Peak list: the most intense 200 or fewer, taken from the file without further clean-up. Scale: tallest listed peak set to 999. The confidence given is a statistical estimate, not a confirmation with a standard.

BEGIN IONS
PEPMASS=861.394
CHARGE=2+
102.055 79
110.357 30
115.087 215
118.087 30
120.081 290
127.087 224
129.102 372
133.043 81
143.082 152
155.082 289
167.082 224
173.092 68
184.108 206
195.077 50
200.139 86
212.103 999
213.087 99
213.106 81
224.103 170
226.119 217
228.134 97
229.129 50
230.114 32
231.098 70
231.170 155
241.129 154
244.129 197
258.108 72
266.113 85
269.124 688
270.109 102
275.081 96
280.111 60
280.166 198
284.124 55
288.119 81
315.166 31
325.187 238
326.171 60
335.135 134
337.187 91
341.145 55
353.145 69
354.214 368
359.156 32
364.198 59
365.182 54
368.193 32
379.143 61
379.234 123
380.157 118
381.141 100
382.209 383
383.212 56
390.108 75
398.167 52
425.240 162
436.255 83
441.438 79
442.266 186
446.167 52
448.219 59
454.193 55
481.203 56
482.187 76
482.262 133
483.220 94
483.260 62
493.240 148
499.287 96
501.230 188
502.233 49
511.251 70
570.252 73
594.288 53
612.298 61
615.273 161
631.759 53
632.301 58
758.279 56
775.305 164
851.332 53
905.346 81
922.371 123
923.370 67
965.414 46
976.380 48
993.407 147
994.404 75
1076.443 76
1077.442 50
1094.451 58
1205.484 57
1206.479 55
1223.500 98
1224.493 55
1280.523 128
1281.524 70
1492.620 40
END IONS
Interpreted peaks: 118.087 [y1] | 231.170 [y2] | 442.266 [y4] | 499.287 [y5] | 143.082 [b2] | 258.108 [b3] | 501.230 [b5] | 615.273 [b6] | 775.305 [b7] | 922.371 [b8] | 993.407 [b9] | 1094.451 [b10] | 1223.500 [b11] | 1280.523 [b12] | 425.240 [y4-NH3] | 482.262 [y5-NH3] | 368.193 [b4-H2O] | 483.220 [b5-H2O] | 758.279 [b7-NH3] | 905.346 [b8-NH3] | 976.380 [b9-NH3] | 1076.443 [b10-H2O] | 1205.484 [b11-H2O] | 631.759 [b12-H2O^2] | 115.087 [a2] | 230.114 [a3] | 965.414 [a9] | 266.113 [int(EGP-H2O)] | 269.124 [int(GPN)] | 270.109 [int(TEG-H2O)] | 284.124 [int(EGP)] | 288.119 [int(TEG)] | 315.166 [int(ADK)] | 325.187 [int(PNL)] | 359.156 [int(DKD)] | 379.143 [int(C[Carbamidomethyl]FA)] | 382.209 [int(GPNL)] | 390.108 [int(DNC[Carbamidomethyl])] | 398.167 [int(EGPN)] | 102.055 [E immonium] | 120.081 [F immonium] | 133.043 [C(cam) immonium] | 383.212 [int(GPNL) iso1] | 502.233 [b5 iso1] | 923.370 [b8 iso1] | 994.404 [b9 iso1] | 1077.442 [b10-H2O iso1] | 1206.479 [b11-H2O iso1] | 1224.493 [b11 iso1] | 1281.524 [b12 iso1]
Likeliest peptide: AADKDNC[Carbamidomethyl]FATEGPNLV [99%]
PTMs: carbamidomethylation on C7 | Monoisotopic mass: 1720.7726 Da | Intensity explained: 47% | Bond coverage: 12 of 15 | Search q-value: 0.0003 | Protein's organism: Rattus norvegicus | Termini: one end was not made by the enzyme | Order taken from the database: K4-D5, P13-N14

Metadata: The sample was taken from Rattus norvegicus. Recorded for this sample: method: nanoLC-MS/MS, data-dependent acquisition, label-free. The sample was digested using trypsin.